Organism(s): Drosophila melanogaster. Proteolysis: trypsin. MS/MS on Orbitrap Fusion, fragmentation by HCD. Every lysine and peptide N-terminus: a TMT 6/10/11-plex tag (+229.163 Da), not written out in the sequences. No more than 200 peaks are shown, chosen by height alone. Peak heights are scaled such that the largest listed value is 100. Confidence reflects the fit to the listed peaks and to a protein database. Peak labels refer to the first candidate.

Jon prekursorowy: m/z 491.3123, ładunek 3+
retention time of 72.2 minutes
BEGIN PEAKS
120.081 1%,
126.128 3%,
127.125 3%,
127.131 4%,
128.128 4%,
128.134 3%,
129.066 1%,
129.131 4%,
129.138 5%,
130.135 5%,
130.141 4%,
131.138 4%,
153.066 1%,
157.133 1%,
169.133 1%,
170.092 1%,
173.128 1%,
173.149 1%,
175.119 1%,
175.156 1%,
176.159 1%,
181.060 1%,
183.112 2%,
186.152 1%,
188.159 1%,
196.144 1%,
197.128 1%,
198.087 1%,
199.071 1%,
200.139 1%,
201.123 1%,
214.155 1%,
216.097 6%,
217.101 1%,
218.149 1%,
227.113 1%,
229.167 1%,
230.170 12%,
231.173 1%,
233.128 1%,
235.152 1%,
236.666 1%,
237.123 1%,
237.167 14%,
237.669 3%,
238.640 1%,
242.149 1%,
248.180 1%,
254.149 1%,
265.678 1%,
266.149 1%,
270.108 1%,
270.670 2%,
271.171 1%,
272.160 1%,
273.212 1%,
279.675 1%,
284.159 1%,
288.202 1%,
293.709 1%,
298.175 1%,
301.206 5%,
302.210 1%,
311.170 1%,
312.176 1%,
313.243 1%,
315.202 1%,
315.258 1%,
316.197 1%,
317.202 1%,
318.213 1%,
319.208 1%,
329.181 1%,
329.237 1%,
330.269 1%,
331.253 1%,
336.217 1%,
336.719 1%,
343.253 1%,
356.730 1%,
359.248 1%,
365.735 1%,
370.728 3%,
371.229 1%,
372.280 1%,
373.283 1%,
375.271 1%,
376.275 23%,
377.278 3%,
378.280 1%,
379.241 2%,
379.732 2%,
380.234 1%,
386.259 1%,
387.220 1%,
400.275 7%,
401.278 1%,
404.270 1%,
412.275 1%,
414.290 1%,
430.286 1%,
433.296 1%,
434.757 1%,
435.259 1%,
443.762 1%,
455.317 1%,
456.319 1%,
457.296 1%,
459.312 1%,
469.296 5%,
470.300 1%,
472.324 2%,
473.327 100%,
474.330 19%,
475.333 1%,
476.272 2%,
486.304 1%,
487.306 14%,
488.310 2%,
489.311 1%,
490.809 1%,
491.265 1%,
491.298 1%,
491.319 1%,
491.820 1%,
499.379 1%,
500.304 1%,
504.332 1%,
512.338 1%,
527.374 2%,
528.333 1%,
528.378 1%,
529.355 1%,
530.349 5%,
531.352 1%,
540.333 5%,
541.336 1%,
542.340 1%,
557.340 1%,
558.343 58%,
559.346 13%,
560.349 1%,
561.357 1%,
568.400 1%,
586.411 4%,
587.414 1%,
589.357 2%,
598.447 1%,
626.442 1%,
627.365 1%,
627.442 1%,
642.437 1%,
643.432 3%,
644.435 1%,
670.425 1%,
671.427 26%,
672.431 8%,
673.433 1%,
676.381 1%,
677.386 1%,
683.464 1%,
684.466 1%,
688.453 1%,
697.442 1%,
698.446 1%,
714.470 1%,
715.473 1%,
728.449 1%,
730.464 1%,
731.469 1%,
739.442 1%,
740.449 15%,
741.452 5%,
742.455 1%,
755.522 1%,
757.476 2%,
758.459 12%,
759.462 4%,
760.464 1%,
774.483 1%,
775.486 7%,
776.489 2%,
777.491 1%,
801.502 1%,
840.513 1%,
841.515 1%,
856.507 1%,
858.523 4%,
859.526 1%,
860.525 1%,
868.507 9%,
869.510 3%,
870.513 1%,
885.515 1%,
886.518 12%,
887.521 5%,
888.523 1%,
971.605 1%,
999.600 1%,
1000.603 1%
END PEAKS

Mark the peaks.
m/z 126.128: reporter
m/z 127.125: reporter
m/z 127.131: reporter
m/z 128.128: reporter
m/z 128.134: reporter
m/z 129.131: reporter
m/z 129.138: reporter
m/z 130.135: reporter
m/z 130.141: reporter
m/z 131.138: reporter
m/z 173.128: int(LS-CO)
m/z 183.112: int(LS-H2O)
m/z 198.087: int(SQ-H2O)
m/z 201.123: int(LS)
m/z 214.155: int(QI-CO)
m/z 216.097: int(SQ)
m/z 217.101: int(SQ)+i
m/z 230.170: tag ion
m/z 231.173: tag ion+i
m/z 237.167: y2(2+)
m/z 237.669: y2(2+)+i
m/z 242.149: int(QI)
m/z 254.149: int(SAL-H2O)
m/z 272.160: int(SAL)
m/z 273.212: a1
m/z 293.709: y3(2+)
m/z 301.206: b1
m/z 302.210: b1+i
m/z 311.170: int(LSQ-H2O)
m/z 312.176: int(LSQ-H2O)+i
m/z 329.181: int(LSQ)
m/z 359.248: y1-NH3
m/z 371.229: int(VSAL)
m/z 372.280: a2
m/z 373.283: a2+i
m/z 376.275: y1
m/z 377.278: y1+i
m/z 378.280: y1+2i
m/z 400.275: b2
m/z 401.278: b2+i
m/z 455.317: y2-H2O
m/z 456.319: y2-H2O+i
m/z 459.312: a3
m/z 469.296: b3-H2O
m/z 470.300: b3-H2O+i
m/z 473.327: y2
m/z 474.330: y2+i
m/z 475.333: y2+2i
m/z 487.306: b3
m/z 488.310: b3+i
m/z 489.311: b3+2i
m/z 530.349: a4
m/z 531.352: a4+i
m/z 540.333: b4-H2O
m/z 541.336: b4-H2O+i
m/z 542.340: b4-H2O+2i
m/z 558.343: b4
m/z 559.346: b4+i
m/z 560.349: b4+2i
m/z 568.400: y3-H2O
m/z 586.411: y3
m/z 587.414: y3+i
m/z 643.432: a5
m/z 644.435: a5+i
m/z 671.427: b5
m/z 672.431: b5+i
m/z 673.433: b5+2i
m/z 697.442: y4-NH3
m/z 698.446: y4-NH3+i
m/z 714.470: y4
m/z 715.473: y4+i
m/z 730.464: a6
m/z 731.469: a6+i
m/z 740.449: b6-H2O
m/z 741.452: b6-H2O+i
m/z 742.455: b6-H2O+2i
m/z 758.459: b6
m/z 759.462: b6+i
m/z 760.464: b6+2i
m/z 801.502: y5
m/z 858.523: a7
m/z 859.526: a7+i
m/z 860.525: a7+2i
m/z 868.507: b7-H2O
m/z 869.510: b7-H2O+i
m/z 870.513: b7-H2O+2i
m/z 886.518: b7
m/z 887.521: b7+i
m/z 888.523: b7+2i
m/z 971.605: a8
m/z 999.600: b8
m/z 1000.603: b8+i

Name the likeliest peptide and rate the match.
1. AVSALSQIPK (99%)

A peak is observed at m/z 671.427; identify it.
The m/z 671.427 peak is b5, meaning the first 5 residues (AVSAL), charge 1+.

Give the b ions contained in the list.
b1, b2, b3, b4, b5, b6, b7 and b8.

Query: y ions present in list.
y1, y2, y3, y4 and y5.

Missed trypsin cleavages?
Missed sites: 0.